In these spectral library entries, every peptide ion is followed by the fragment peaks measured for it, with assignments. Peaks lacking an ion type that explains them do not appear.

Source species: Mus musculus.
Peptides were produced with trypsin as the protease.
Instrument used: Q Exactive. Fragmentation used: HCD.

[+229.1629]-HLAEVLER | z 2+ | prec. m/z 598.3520
102.055 6 E immonium
110.071 54 H immonium
112.087 8 R-NH3 immonium
158.092 9 y1-NH3
175.119 60 y1
230.170 100 cleaved tag
287.134 6 y2-NH3
304.160 3 y2
314.169 3 LAE internal
339.234 9 a1
340.699 15 b4++
367.229 21 b1
390.232 4 b5++
400.218 4 y3-NH3
417.245 4 y3
480.313 9 b2
516.313 10 y4
551.349 9 b3
645.355 4 y5
652.393 3 a4
680.391 27 b4
716.391 9 y6
779.460 15 b5
829.475 18 y7
892.547 5 b6
Assignment confidence: very high